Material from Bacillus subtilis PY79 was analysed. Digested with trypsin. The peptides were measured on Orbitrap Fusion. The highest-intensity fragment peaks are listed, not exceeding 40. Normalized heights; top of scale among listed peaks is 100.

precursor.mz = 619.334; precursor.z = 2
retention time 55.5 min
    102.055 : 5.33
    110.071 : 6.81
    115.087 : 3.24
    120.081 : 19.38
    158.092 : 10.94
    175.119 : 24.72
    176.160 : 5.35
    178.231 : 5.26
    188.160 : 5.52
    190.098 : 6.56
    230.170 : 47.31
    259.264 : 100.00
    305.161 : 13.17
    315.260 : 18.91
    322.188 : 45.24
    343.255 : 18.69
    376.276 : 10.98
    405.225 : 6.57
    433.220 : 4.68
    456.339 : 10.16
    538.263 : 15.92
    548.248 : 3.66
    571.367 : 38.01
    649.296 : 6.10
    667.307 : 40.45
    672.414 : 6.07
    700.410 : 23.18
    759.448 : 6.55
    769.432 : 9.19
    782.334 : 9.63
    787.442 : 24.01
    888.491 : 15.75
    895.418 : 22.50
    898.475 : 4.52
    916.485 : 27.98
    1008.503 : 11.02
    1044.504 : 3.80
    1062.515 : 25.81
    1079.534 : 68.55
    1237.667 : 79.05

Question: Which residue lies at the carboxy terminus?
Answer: R, arginine.

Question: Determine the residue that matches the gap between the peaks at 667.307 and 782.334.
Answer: Delta = 115.027; match: aspartate (D) (residue mass 115.027).

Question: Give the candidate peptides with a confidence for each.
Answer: (+229.16)-ILDESEFR (confident, 99%)

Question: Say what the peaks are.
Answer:
102.055 Imm-E
120.081 Imm-F
158.092 y1-NH3+
175.119 y1+
230.170 whole tag
305.161 y2-NH3+
315.260 a1+
322.188 y2+
343.255 b1+
433.220 y3-H2O+
456.339 b2+
538.263 y4+
571.367 b3+
649.296 y5-H2O+
667.307 y5+
672.414 a4+
700.410 b4+
759.448 a5+
769.432 b5-H2O+
782.334 y6+
787.442 b5+
888.491 a6+
895.418 y7+
898.475 b6-H2O+
916.485 b6+
1237.667 precursor+

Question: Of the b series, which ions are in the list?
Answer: b1, b2, b3, b4, b5 and b6.

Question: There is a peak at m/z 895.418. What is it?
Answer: m/z 895.418 is y7+: the last 7 residues (LDESEFR), charge 1+.

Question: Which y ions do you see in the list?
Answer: y1, y2, y4, y5, y6 and y7.